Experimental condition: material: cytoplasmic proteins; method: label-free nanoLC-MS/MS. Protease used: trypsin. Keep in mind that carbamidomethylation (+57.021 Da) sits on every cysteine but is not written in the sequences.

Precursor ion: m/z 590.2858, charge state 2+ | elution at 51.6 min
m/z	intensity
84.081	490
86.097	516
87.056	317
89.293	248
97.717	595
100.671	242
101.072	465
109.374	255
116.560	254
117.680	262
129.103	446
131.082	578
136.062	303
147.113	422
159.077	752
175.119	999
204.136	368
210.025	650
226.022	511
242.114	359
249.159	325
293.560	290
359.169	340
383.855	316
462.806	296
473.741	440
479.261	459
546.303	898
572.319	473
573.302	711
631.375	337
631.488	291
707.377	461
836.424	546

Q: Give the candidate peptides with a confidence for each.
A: {"SAGQEVEFQGK": "99%"}

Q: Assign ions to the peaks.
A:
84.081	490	Imm-K-17
86.097	516	none
87.056	317	none
89.293	248	none
97.717	595	none
100.671	242	none
101.072	465	Imm-Q
109.374	255	none
116.560	254	none
117.680	262	none
129.103	446	y1-18
131.082	578	a2
136.062	303	none
147.113	422	y1
159.077	752	b2
175.119	999	none
204.136	368	y2
210.025	650	none
226.022	511	none
242.114	359	none
249.159	325	none
293.560	290	none
359.169	340	none
383.855	316	none
462.806	296	none
473.741	440	y8-18(2+)
479.261	459	y4
546.303	898	none
572.319	473	none
573.302	711	none
631.375	337	none
631.488	291	none
707.377	461	y6
836.424	546	y7

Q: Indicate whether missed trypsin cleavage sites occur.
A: No site was missed.

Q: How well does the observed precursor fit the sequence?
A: The theoretical m/z is 590.2857, which gives an error of +0.2 ppm.

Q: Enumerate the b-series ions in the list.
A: b2.